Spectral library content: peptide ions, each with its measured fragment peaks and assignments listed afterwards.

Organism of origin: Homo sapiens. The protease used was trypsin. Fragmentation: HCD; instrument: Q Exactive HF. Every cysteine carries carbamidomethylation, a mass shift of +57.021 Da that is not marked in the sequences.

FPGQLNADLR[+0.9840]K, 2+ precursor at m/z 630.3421
1. 101.071:151 imm Q
2. 102.055:126
3. 104.053:41
4. 110.071:200
5. 113.071:55
6. 115.087:264
7. 116.071:41
8. 120.081:388 imm F
9. 129.067:46
10. 129.102:434 y1-H2O
11. 130.086:263 y1-NH3
12. 136.076:294
13. 147.113:535 y1
14. 155.082:85
15. 157.096:45
16. 157.133:42
17. 158.093:61
18. 171.113:52
19. 173.129:68
20. 175.119:259
21. 183.113:43
22. 183.149:44
23. 185.092:84
24. 185.128:55
25. 185.165:354
26. 186.087:77
27. 197.128:66
28. 199.181:113
29. 201.123:80
30. 212.102:40
31. 213.159:185
32. 215.138:90
33. 217.134:217 a2
34. 227.175:45
35. 228.171:72
36. 232.140:68
37. 242.150:64
38. 245.128:139 b2
39. 272.172:50
40. 283.140:204 internal PGQ
41. 288.201:45
42. 302.151:43 b3
43. 303.179:47
44. 303.267:63
45. 304.198:60 y2
46. 319.176:47
47. 378.229:52
48. 391.188:173
49. 396.223:81 internal PGQL
50. 400.256:75 y3-NH3
51. 417.283:40 y3
52. 430.208:81 b4
53. 433.747:56
54. 456.290:42
55. 466.240:51
56. 498.269:91
57. 515.290:60 y4-NH3
58. 535.301:155
59. 538.275:97
60. 543.298:92 b5
61. 548.294:311 b10-H2O(2+)
62. 556.808:162 y10(2+)
63. 597.276:109
64. 608.836:79
65. 621.830:169 precursor-NH3(2+)
66. 654.333:64
67. 667.382:54
68. 674.380:51
69. 684.313:175
70. 696.329:80
71. 700.360:66 y6-NH3
72. 717.386:94 y6
73. 738.419:59
74. 764.340:61
75. 781.366:999
76. 787.469:54
77. 809.401:59
78. 813.443:78 y7-NH3
79. 830.462:62 y7
80. 838.910:159
81. 843.403:130 b8
82. 866.484:135
83. 894.446:75
84. 895.457:103
85. 923.490:63
86. 941.498:43 y8-NH3
87. 956.483:67 b9
88. 967.531:154
89. 972.545:115
90. 973.524:77
91. 995.529:519
92. 998.530:126 y9-NH3
93. 999.519:59
94. 1015.544:104 y9
95. 1023.481:66
96. 1032.480:112
97. 1070.557:66
98. 1080.608:61
99. 1095.564:52 b10-H2O
100. 1108.606:109
Conf.: fairly high, 90%

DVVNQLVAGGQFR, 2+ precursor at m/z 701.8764
1. 101.071:519 imm Q
2. 102.055:211
3. 104.053:110
4. 110.071:437
5. 112.087:93 imm R-NH3
6. 116.071:196
7. 120.081:583 imm F
8. 129.066:107
9. 129.102:735
10. 130.065:108
11. 130.087:285
12. 136.076:555
13. 141.102:101
14. 147.113:312
15. 155.081:194
16. 156.076:134
17. 157.134:90
18. 158.092:148 y1-NH3
19. 159.078:95
20. 159.091:296
21. 169.097:143
22. 169.133:114
23. 171.113:152
24. 172.108:107
25. 173.128:999
26. 173.144:100
27. 175.119:629 y1
28. 183.113:103
29. 185.092:99
30. 187.108:501 a2
31. 197.129:121
32. 199.072:95
33. 199.180:397
34. 200.103:155
35. 200.139:93
36. 201.088:127
37. 201.123:422
38. 213.087:129
39. 214.119:188
40. 215.102:715 b2
41. 215.138:109
42. 217.081:129
43. 217.240:156
44. 217.262:205
45. 227.175:387
46. 229.117:115
47. 232.140:110
48. 240.134:122
49. 242.149:106
50. 243.109:287 internal GGQ
51. 244.166:148
52. 247.111:852
53. 260.196:129
54. 267.113:106
55. 303.292:129
56. 310.149:88
57. 311.135:350
58. 314.171:214 b3
59. 342.175:122 internal VNQ
60. 351.203:119
61. 356.192:141 internal NQL
62. 362.136:148
63. 417.175:144
64. 419.242:132
65. 428.210:88 b4
66. 443.213:123
67. 455.287:94
68. 476.216:95
69. 507.267:91 y4
70. 539.246:147 b5-NH3
71. 546.222:127
72. 549.301:184
73. 556.275:186 b5
74. 564.291:554 y5
75. 593.302:109
76. 602.317:224
77. 611.225:147
78. 633.340:147
79. 635.326:993 y6
80. 669.358:93 b6
81. 683.287:181
82. 692.847:201
83. 732.401:133
84. 734.395:987 y7
85. 815.349:138
86. 827.450:90
87. 847.480:561 y8
88. 861.442:134
89. 888.403:129
90. 888.894:111
91. 899.427:99
92. 943.916:124
93. 975.532:229 y9
94. 976.486:471
95. 977.475:126
96. 1072.554:114 y10-NH3
97. 1075.536:239
98. 1089.585:431 y10
99. 1090.561:177
100. 1203.604:167
Conf.: high, 99%